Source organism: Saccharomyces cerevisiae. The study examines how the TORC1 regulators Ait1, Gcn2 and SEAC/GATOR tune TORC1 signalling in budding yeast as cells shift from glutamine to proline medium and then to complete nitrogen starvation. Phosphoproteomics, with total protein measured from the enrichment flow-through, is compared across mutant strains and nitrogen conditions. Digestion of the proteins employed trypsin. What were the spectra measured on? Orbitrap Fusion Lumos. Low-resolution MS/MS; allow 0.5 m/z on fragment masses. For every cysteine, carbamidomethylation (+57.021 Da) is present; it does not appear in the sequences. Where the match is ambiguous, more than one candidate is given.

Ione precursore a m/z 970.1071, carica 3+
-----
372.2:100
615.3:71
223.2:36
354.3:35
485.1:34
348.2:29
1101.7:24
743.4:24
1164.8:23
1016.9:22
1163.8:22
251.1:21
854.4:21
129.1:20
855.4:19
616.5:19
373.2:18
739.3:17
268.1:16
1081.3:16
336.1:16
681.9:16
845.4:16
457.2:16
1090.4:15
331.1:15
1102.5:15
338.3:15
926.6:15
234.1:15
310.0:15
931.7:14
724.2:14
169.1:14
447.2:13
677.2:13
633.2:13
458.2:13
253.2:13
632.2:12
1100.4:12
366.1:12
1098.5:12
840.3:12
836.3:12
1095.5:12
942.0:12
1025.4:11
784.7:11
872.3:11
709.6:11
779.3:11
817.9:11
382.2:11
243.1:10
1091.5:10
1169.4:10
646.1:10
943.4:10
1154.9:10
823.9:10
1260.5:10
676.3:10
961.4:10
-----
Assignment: FSHLFEGLS(ph)DNDDHINDEKPAVNSK
How sure: 99%
Lower-ranked matches: -
PTMs: phosphorylation on S9; Calculated mass: 2907.2712 Da; Error: +9.7 ppm; Explained intensity: 43%; Cleavages seen: 11 of 24; Residues whose order the peaks leave open: F1-H3, E6-S9, D10-D13, H14-N16, D17-E18, P20-A21, S24-K25
Peak labels:
-----
372.2:100 = b3
615.3:71 = y6
223.2:36 = ?
354.3:35 = b3-H2O
485.1:34 = b4
348.2:29 = y3
1101.7:24 = ?
743.4:24 = y7
1164.8:23 = ?
1016.9:22 = ?
1163.8:22 = ?
251.1:21 = ?
854.4:21 = b22³⁺ or y8-H2O
129.1:20 = y1-H2O
855.4:19 = ?
616.5:19 = y6 M+1
373.2:18 = b3 M+1
739.3:17 = ?
268.1:16 = ?
1081.3:16 = ?
336.1:16 = ?
681.9:16 = ?
845.4:16 = ?
457.2:16 = ?
1090.4:15 = ?
331.1:15 = y3-NH3
1102.5:15 = ?
338.3:15 = ?
926.6:15 = ?
234.1:15 = y2
310.0:15 = ?
931.7:14 = ?
724.2:14 = ?
169.1:14 = ?
447.2:13 = y4
677.2:13 = ?
633.2:13 = ?
458.2:13 = ?
253.2:13 = ?
632.2:12 = b5
1100.4:12 = ?
366.1:12 = ?
1098.5:12 = b9
840.3:12 = ?
836.3:12 = ?
1095.5:12 = ?
942.0:12 = ?
1025.4:11 = y19-H3PO4²⁺
784.7:11 = ?
872.3:11 = ?
709.6:11 = ?
779.3:11 = b13²⁺
817.9:11 = ?
382.2:11 = ?
243.1:10 = b4²⁺
1091.5:10 = ?
1169.4:10 = ?
646.1:10 = ?
943.4:10 = ?
1154.9:10 = ?
823.9:10 = ?
1260.5:10 = ?
676.3:10 = y12²⁺
961.4:10 = b16²⁺
-----